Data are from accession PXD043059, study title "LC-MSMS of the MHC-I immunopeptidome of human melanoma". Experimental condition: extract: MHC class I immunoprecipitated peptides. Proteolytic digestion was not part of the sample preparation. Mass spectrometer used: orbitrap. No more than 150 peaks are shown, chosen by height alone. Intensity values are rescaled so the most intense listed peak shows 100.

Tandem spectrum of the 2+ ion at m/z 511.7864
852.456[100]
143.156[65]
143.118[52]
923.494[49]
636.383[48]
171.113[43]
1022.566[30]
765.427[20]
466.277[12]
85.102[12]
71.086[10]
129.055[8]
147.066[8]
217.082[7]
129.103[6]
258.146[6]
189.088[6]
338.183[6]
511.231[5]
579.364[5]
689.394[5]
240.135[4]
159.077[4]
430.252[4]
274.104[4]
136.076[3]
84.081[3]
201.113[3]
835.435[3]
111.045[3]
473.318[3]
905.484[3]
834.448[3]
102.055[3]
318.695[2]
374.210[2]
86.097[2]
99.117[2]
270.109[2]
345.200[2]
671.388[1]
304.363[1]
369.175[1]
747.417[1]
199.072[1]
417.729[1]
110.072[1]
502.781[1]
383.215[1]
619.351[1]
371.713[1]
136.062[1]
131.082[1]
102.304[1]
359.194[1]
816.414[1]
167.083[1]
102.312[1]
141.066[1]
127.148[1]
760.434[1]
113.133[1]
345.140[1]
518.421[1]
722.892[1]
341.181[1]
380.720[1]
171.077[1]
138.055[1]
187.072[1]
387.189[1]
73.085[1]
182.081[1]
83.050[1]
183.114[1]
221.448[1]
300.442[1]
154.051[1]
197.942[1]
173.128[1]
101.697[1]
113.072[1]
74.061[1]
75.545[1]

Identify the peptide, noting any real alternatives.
{"VASEGIKRY": "99%"}

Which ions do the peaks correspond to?
852.456 [y(7)]; 143.118 [a(2)]; 923.494 [y(8)]; 636.383 [y(5)]; 171.113 [b(2)]; 1022.566 [precursor]; 765.427 [y(6)]; 466.277 [y(3)]; 217.082 [internal SE]; 258.146 [b(3)]; 189.088 [internal SE-CO]; 338.183 [y(2)]; 579.364 [y(4)]; 240.135 [b(3)-H2O]; 159.077 [internal AS]; 274.104 [internal SEG]; 136.076 [immonium Y]; 84.081 [immonium K-NH3]; 835.435 [y(7)-NH3]; 905.484 [y(8)-H2O]; 834.448 [y(7)-H2O]; 102.055 [immonium E]; 318.695 [y(5)^2+]; 374.210 [y(6)-H2O^2+]; 86.097 [immonium L/I]; 369.175 [b(4)-H2O]; 747.417 [y(6)-H2O]; 199.072 [internal SE-H2O]; 417.729 [y(7)-H2O^2+]; 502.781 [precursor-H2O^2+]; 383.215 [y(6)^2+]; 619.351 [y(5)-NH3]; 131.082 [internal AS-CO]; 359.194 [a(4)]; 141.066 [internal AS-H2O]; 345.140 [internal ASEG]; 187.072 [internal EG]; 387.189 [b(4)]; 182.081 [y(1)]

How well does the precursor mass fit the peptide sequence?
Error +2.5 ppm vs. calculated m/z 511.7851.

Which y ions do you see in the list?
y1, y2, y3, y4, y5, y6, y7 and y8.

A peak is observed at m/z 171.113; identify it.
m/z 171.113 is due to b(2), that is, the first 2 residues (VA), charge 1+.